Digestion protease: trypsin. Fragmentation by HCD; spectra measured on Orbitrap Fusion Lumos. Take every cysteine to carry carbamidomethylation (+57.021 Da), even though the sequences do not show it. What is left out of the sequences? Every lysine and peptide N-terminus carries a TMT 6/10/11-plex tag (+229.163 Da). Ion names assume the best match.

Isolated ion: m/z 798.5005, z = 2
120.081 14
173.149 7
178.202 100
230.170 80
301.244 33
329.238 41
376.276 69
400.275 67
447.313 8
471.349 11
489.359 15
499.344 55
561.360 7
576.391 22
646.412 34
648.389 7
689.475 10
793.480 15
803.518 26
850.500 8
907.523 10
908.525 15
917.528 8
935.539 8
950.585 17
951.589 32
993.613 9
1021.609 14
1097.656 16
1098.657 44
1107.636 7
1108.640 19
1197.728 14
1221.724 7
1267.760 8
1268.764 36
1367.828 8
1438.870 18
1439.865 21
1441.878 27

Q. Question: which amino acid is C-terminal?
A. Lysine (K).

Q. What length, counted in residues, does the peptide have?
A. A total of 11 residues.

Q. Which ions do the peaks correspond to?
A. 120.081 -> imm F; 230.170 -> tag ion; 301.244 -> a1; 329.238 -> b1; 376.276 -> y1; 400.275 -> b2; 471.349 -> a3; 489.359 -> y2; 499.344 -> b3; 576.391 -> y3; 646.412 -> b4; 689.475 -> y4; 793.480 -> b5; 803.518 -> y6; 850.500 -> b6; 907.523 -> b7; 950.585 -> y7; 1097.656 -> y8; 1107.636 -> b9; 1267.760 -> y10

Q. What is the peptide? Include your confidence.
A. VAVFFGGLSIK (99%)